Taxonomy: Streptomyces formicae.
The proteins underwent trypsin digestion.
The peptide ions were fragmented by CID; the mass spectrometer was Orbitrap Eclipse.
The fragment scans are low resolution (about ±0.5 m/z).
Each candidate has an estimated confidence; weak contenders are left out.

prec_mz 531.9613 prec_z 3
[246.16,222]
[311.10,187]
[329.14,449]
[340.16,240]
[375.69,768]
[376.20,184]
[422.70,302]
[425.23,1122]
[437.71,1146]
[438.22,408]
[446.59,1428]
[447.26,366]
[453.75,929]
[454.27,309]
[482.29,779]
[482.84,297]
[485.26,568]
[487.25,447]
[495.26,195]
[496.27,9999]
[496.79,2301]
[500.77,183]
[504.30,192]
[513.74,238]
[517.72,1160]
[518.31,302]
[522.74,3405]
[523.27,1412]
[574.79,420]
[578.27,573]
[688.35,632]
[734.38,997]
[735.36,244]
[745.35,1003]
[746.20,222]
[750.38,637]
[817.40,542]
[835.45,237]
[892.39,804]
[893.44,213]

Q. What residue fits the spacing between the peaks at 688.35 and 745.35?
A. A gap of 57.00 fits glycine (G), residue mass 57.02.

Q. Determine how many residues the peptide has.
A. Its length is 13 residues.

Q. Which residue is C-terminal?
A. Arginine (R).

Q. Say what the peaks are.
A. 246.16: y2 +AR, 688.35: y7, 745.35: y8 +G, 422.70: y9++ +V, 750.38: b4, 425.23: b5++ +V, 453.75: b6++ +G, 482.29: b7++ +G, 574.79: b9++ +NA, 522.74: y11-H2O++, 746.20: y8 M+1

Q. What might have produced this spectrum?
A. [TMTpro]-QVFAVGGNAEAAR [99%]

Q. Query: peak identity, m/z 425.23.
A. Peak at m/z 425.23, assigned b5++: the first 5 residues (QVFAV), charge 2+.